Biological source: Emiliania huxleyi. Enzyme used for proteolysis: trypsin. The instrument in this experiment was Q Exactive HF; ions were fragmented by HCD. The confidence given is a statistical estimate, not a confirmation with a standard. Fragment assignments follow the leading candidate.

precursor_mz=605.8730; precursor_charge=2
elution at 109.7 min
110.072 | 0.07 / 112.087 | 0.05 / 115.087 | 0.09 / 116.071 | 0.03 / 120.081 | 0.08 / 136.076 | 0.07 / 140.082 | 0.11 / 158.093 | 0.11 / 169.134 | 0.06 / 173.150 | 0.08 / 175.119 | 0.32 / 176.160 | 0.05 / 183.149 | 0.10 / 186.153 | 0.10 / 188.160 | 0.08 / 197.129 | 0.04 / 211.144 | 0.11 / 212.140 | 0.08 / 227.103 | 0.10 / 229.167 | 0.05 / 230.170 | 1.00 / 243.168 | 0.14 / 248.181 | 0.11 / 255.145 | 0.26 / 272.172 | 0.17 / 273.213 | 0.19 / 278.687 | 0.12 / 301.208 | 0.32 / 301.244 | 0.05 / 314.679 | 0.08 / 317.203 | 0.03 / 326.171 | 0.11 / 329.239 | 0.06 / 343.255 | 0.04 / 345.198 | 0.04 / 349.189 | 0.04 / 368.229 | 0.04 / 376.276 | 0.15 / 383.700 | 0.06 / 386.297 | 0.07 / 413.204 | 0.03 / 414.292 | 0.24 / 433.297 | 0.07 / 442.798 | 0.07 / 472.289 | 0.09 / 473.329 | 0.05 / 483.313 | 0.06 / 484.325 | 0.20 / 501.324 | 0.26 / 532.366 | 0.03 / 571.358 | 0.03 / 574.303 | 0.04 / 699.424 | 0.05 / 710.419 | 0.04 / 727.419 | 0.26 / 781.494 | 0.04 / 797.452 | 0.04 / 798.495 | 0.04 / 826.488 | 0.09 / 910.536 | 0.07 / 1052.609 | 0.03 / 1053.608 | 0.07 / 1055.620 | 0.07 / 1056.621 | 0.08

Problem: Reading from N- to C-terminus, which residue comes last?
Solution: R (arginine).

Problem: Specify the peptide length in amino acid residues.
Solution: A total of 9 residues.

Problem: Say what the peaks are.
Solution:
immonium R-17 112.087
y1-17 158.093
y1 175.119
int LP-28 183.149
int LP 211.144
int PE 227.103
tag ion 230.170
y2-17 255.145
y2 272.172
a1 273.213
b1 301.208
int PEV 326.171
y3-17 368.229
a2 386.297
int SPEV 413.204
b2 414.292
a3 473.329
b3-18 483.313
y4 484.325
b3 501.324
a5 699.424
y6 710.419
b5 727.419
y7 797.452
a6 798.495
b6 826.488
y8 910.536

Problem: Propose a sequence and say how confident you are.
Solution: (tmt)-ALSPEVLPR [0.99]

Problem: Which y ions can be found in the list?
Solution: y1, y2, y4, y6, y7 and y8.

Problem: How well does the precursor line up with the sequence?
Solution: Calculation gives m/z 605.8715, hence an error of +2.5 ppm.